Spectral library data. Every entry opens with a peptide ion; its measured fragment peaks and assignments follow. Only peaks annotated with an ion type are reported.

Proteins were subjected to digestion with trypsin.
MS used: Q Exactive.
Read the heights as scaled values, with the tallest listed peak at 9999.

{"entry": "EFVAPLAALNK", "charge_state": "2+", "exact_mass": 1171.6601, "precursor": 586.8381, "peak_list": [[84.045,1048,"Imm-E-H2O"],[84.081,1031,"Imm-K-NH3"],[86.097,9999,"Imm-L/I"],[102.055,702,"a1"],[120.081,2400,"Imm-F"],[129.102,1609,"y1-H2O"],[130.086,357,"y1-NH3"],[143.118,1202,"int VA-CO"],[147.113,965,"y1"],[157.134,300,"int LA-CO"],[169.098,671,"int AP"],[171.112,1170,"int VA"],[183.149,1474,"int PL-CO"],[185.129,341,"int LA"],[211.145,900,"int PL"],[228.134,369,"int LN"],[249.123,6523,"a2"],[259.108,1212,"b2-H2O"],[261.156,1051,"y2"],[277.118,4978,"b2"],[282.181,1535,"int APL"],[353.218,2486,"int APLA"],[358.176,2856,"b3-H2O"],[363.727,1474,"y7²⁺"],[374.238,1104,"y3"],[376.187,1006,"b3"],[399.243,383,"y8²⁺"],[445.276,921,"y4"],[466.303,1014,"int PLAAL"],[516.313,1446,"y5"],[580.343,364,"int PLAALN"],[629.390,399,"y6"],[726.452,5551,"y7"],[797.484,2119,"y8"],[896.551,924,"y9"]]}
P(correct): 99%

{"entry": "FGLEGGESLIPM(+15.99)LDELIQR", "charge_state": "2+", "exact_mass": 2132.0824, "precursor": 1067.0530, "peak_list": [[171.113,246,"int GL"],[175.119,878,"y1"],[187.071,682,"int EG"],[205.097,656,"b2"],[243.134,566,"int LE"],[244.092,312,"int EGG"],[300.156,536,"int GLE"],[303.177,712,"y2"],[318.180,558,"b3"],[373.136,238,"int EGGE"],[416.264,436,"y3"],[447.223,575,"b4"],[504.244,235,"b5"],[529.344,567,"y4"],[658.388,2347,"y5"],[662.317,246,"a7"],[672.300,293,"b7-H2O"],[690.306,892,"b7"],[759.329,288,"b8-H2O"],[773.408,277,"y6"],[777.346,659,"b8"],[862.430,497,"a9"],[872.415,1399,"b9-H2O"],[886.496,552,"y7"],[890.426,933,"b9"],[1130.587,9999,"y9"],[1243.661,1817,"y10"],[1292.750,738,"y11-CH4SO"],[1356.743,511,"y11"],[1379.793,1136,"y12-CH4SO"],[1443.785,852,"y12"],[1565.840,274,"y14-CH4SO"]]}
P(correct): 99%